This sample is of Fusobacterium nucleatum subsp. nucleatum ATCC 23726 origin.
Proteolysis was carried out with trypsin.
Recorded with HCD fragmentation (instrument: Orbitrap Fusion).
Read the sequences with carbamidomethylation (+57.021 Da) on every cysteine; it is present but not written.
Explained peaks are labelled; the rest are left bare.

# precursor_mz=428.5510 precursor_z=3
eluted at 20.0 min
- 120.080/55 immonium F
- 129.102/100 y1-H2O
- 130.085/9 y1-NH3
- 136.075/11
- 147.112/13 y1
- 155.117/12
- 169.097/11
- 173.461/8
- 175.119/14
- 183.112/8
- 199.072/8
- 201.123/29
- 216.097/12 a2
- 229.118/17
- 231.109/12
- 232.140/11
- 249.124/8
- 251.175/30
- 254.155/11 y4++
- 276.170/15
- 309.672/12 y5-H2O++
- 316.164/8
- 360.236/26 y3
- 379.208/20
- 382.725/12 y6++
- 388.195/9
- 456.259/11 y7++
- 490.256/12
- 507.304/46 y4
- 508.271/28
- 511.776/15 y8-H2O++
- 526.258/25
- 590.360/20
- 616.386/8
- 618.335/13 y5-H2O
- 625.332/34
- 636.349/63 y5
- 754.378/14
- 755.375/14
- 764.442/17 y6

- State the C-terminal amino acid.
  K, lysine.

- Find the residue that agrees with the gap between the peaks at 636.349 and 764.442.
  The gap amounts to 128.093; the matching residue is lysine (K) at residue mass 128.095.

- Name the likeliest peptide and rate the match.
  1) NEEFKEFGRK | 99%

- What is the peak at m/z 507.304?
  For m/z 507.304, the assignment is y4: the last 4 residues (FGRK), charge 1+.

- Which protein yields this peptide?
  Elongation factor Ts (tsf, Q8R600), residues 88 to 97.